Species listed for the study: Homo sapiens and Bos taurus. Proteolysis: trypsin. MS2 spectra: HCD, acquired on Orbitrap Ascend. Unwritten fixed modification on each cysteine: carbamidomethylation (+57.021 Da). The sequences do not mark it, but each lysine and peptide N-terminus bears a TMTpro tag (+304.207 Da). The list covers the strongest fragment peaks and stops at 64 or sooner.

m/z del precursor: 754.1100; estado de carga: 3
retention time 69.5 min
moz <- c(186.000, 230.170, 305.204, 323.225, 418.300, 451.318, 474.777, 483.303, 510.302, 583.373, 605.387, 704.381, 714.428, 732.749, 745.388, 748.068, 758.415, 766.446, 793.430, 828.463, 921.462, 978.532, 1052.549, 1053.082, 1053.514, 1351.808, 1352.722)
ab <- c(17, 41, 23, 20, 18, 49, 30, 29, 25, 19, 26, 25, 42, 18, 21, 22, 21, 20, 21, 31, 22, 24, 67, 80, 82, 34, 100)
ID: LKDSLFDLDGPK, low; or LKDSLFDIDGPK, low
What each peak is, taking the likeliest candidate:
451.32: y1 +K
605.39: y3 +GP
474.78: y6^2 +DLD
418.30: b1 +L
583.37: b5^2
714.43: b7^2 +FD
828.46: b9^2 +LD